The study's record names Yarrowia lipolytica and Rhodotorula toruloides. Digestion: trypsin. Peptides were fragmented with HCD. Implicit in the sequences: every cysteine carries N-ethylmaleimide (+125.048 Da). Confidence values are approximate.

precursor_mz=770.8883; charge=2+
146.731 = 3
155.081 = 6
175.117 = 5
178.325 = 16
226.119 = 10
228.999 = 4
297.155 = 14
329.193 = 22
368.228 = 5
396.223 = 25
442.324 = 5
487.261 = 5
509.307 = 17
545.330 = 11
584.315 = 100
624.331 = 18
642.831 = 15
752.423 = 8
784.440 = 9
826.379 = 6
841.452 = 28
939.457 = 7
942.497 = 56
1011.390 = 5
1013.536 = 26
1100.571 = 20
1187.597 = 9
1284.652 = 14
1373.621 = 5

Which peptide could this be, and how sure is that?
GAAGPSSATGSIPGTPGR
Conf.: 0.99
Lower-ranked matches: -

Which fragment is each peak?
int(GP) 155.081, y1 175.117, int(AGP) 226.119, int(AAGP) 297.155, y3 329.193, y5 487.261, y6 584.315, y14 2+ 642.831, y9 841.452, b12-H2O 939.457, y10 942.497, y11 1013.536, y12 1100.571, y13 1187.597, y14 1284.652

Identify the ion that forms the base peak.
The peak at m/z 584.315 is y6: the last 6 residues (PGTPGR), charge 1+.

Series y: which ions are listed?
y1, y3, y5, y6, y9, y10, y11, y12, y13 and y14.

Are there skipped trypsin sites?
No site was missed.

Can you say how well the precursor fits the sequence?
The mass error is -1.4 ppm, as the calculated m/z is 770.8893.